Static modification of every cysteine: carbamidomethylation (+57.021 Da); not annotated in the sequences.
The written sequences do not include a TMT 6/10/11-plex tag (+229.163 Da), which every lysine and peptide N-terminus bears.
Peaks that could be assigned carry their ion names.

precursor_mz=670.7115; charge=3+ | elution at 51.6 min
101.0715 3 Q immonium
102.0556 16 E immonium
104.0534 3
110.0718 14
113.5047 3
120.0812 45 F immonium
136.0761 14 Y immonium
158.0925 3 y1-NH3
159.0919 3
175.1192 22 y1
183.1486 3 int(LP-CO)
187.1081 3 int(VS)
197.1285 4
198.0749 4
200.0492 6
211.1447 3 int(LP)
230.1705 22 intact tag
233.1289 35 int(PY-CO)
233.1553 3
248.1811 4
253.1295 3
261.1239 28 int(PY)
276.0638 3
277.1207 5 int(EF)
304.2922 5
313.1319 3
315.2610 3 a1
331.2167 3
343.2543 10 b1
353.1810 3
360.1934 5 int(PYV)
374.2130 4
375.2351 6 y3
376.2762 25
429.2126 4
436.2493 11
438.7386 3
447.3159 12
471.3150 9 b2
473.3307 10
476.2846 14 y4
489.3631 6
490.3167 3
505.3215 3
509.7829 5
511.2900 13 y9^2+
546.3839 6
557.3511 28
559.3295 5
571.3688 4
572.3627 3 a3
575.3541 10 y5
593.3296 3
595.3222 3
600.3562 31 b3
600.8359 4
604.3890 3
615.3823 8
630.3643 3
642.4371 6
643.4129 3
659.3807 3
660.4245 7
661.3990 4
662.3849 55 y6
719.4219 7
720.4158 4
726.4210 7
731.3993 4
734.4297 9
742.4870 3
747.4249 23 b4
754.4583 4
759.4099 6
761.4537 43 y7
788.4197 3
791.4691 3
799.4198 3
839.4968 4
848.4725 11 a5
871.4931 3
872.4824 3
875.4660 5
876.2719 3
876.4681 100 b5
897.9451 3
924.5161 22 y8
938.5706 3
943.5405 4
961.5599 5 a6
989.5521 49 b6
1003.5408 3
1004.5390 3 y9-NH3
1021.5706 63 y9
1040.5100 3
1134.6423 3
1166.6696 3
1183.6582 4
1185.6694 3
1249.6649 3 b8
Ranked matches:
  LQEFELPYVSVTSLR, probability 99%
Elemental formula: C90[13C]4H149N20[15N]O27 | Backbone bonds with an ion: 13 of 14 | Protein match: Sorting nexin-17 (Snx17, Q6AYS6) | Location: 179-193

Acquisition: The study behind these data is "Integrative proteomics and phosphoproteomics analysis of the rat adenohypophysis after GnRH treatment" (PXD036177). Organism of origin: Rattus norvegicus. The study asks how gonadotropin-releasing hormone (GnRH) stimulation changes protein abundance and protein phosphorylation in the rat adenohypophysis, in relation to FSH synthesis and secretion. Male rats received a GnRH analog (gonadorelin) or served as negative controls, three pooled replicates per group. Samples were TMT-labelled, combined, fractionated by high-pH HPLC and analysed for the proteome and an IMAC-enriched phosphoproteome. Experimental condition: material: adenohypophysis; multiplexed conditions: negative control and GnRH (gonadorelin) treated. Enzyme used for proteolysis: trypsin. The mass spectrometer used was Q Exactive HF, with HCD as the fragmentation method.